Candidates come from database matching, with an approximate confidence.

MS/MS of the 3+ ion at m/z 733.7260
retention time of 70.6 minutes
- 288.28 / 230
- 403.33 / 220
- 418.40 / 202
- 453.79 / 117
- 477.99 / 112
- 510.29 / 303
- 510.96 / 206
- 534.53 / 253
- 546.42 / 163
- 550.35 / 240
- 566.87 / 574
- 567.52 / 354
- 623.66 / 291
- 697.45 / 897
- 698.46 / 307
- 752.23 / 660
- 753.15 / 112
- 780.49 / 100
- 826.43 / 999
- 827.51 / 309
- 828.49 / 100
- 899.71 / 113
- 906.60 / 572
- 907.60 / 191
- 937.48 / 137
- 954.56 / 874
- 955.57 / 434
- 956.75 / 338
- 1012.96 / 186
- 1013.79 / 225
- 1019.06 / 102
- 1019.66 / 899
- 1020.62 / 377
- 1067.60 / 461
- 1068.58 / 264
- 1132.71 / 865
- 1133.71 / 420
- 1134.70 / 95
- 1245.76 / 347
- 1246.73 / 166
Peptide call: (itraq8)-IQSSADLIIQEFM(ox)DLR (confidence 99%)
PTMs: an iTRAQ 8-plex tag on the N-terminus and oxidation on M13 | Chemical formula: C89[13C]7H159N24[15N]O31S | Bond coverage: 12 of 15 | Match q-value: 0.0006
Assigned peaks:
y2 288.28
y3 403.33
y4 550.35
y5 697.45
y6 826.43
y7 954.56
y7++ 477.99
y8 1067.60
y8++ 534.53
b1 418.40
b2 546.42
b6 906.60
b6++ 453.79
b7 1019.66
b8 1132.71
b8++ 566.87
b9 1245.76
b9++ 623.66
b11++ 752.23
b15++ 1012.96
y7-NH3 937.48
y5 isotope 698.46
b6 isotope 907.60
y7 isotope 955.57
b7 isotope 1020.62
y8 isotope 1068.58
b8 isotope 1133.71
b9 isotope 1246.73

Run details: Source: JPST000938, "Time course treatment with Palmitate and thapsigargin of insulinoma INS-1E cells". Material from Rattus rattus was analysed. The sample: material: INS-1E insulinoma cells; strain: INS-1E. Proteolytic enzyme: trypsin. Data were collected with CID fragmentation on LTQ Orbitrap Velos. Expect fragment mass errors of up to 0.5 m/z.